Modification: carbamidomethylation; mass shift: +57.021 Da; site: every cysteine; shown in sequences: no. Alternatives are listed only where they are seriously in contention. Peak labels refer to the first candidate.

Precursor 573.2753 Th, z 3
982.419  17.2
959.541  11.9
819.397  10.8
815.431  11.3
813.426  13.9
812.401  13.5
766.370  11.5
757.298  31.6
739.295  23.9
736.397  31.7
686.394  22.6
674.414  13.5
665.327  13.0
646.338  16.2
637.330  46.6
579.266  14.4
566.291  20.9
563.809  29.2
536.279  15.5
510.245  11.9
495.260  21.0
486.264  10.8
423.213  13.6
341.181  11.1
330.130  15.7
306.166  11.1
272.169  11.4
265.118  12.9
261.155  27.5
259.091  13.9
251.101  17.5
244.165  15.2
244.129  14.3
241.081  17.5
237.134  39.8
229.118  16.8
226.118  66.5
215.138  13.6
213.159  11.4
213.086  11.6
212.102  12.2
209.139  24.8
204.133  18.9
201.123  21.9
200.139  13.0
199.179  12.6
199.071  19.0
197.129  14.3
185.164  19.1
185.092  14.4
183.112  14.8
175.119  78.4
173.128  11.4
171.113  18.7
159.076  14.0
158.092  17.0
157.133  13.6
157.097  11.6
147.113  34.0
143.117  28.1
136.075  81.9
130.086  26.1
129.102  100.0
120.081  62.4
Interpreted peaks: {"imm F": 120.081, "y1-H2O": 129.102, "y1-NH3": 130.086, "y1": 147.113, "a2": 209.139, "b2": 237.134, "y2-NH3": 244.129, "y2": 261.155, "b3": 423.213, "y4": 495.260, "b4": 510.245, "y5": 566.291, "y6": 637.330, "y7": 736.397, "b6-H2O": 739.295, "b8": 982.419}
Peptide: HVWSCSPQVAASFNK
Match confidence: high
Mods: only the fixed ones
Mass error: -0.1 ppm
Explained intensity: 36%
Bonds covered: 9 of 14
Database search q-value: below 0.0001
Species: Phaeodactylum tricornutum
Precursor neutral mass: 1716.804 Da

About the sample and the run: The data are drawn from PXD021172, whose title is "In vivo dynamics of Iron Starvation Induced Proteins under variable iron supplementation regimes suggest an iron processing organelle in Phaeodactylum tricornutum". Sampled organism(s): Phaeodactylum tricornutum. Recorded for this sample: material: cells. Proteins were subjected to digestion with trypsin. The instrument was Q Exactive Plus.